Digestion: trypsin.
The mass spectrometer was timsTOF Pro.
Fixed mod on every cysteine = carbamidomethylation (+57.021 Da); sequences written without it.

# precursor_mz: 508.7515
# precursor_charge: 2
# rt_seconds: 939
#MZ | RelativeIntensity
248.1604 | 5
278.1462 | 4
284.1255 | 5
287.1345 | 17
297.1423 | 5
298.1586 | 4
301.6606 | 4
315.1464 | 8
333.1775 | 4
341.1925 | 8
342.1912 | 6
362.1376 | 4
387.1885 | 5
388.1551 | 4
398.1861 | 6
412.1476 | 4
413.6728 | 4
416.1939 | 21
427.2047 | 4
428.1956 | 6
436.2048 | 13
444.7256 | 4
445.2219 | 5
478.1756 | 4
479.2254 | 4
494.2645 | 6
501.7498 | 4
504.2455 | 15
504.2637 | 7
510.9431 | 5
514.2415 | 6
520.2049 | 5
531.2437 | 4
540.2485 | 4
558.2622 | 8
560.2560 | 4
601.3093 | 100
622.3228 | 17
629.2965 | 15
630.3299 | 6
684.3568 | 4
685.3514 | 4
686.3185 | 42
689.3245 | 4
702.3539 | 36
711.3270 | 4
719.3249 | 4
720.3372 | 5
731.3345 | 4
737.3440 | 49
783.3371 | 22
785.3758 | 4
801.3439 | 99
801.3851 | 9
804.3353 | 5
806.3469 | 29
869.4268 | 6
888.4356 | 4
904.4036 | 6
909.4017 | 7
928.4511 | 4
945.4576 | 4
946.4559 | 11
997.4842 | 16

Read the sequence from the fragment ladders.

The precursor at m/z 508.7515, charge 2+, has a neutral mass of 1015.488 Da.

y ions in order from the C-terminus, measured from water plus a proton (19.018):
y 341.1925: +322.1747 = an unread stretch
y 504.2637: +163.0712 = Y
y 601.3093: +97.0456 = P
y 702.3539: +101.0446 = T
y 888.4356: +186.0817 = W
y 945.4576: +57.0220 = G
Difference between MH+ and the last y ion: 71.04 = A

b series read N-terminus first; origin at a proton (1.007):
b 315.1464: +314.1391 = a gap that could be Q + W
b 416.1939: +101.0475 = T

The steps fix AGWTPY[322.1747 Da], where a mass stands for residues that they leave open.

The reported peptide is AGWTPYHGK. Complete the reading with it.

Gap 322.1747 -> HGK (322.175)
Its calculated mass is 1015.488 Da, and the precursor gives 1015.488.

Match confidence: 99%
Ion assignments:
341.19 → y3
504.26 → y4
601.31 → y5
702.35 → y6
888.44 → y7
444.73 → y7²⁺
945.46 → y8
315.15 → b3
416.19 → b4
684.36 → y6-H2O
436.20 → y7-NH3²⁺
398.19 → b4-H2O
Probable second peptide in the scan: DVDGAYM[Oxidation]TK/2 at m/z 508.22, with y2 248.16, y4 558.26, y5 629.30, y6 686.32, y7 801.34